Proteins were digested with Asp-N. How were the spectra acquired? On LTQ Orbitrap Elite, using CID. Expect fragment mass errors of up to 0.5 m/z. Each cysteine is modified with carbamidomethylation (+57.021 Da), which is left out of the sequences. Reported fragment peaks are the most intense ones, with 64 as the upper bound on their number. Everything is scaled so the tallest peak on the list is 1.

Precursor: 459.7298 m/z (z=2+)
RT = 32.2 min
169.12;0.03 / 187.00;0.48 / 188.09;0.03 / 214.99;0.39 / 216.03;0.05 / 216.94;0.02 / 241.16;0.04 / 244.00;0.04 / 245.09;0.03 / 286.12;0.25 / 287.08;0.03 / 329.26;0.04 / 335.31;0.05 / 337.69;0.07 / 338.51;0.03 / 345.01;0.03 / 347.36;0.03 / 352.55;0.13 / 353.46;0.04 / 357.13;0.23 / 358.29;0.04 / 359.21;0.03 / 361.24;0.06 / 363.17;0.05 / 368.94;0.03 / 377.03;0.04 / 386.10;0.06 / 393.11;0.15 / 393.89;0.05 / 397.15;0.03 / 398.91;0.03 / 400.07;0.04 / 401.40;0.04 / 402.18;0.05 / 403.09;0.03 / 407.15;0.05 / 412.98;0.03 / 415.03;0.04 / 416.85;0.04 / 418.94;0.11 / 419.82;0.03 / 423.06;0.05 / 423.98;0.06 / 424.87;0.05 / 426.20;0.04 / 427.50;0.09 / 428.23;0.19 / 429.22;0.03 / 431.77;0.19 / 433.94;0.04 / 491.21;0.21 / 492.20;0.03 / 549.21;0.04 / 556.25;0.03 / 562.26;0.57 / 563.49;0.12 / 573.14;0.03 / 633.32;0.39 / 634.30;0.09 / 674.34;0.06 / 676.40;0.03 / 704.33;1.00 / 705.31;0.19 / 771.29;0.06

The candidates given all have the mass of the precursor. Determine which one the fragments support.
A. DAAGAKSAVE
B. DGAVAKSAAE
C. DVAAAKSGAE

Choice C (DVAAAKSGAE). Number of matched b and y ions: 4 for A, 6 for B and 14 for C.

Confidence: confident
Identified fragments:
a2: 187.00
b2: 214.99
b3: 286.12
a4: 329.26
y8++: 352.55
b4: 357.13
b4 M+1: 358.29
y4: 363.17
b5: 428.23
b5 M+1: 429.22
y5: 491.21
y5 M+1: 492.20
b6: 556.25
y6: 562.26
y7: 633.32
y7 M+1: 634.30
y8: 704.33
y8 M+1: 705.31
b9: 771.29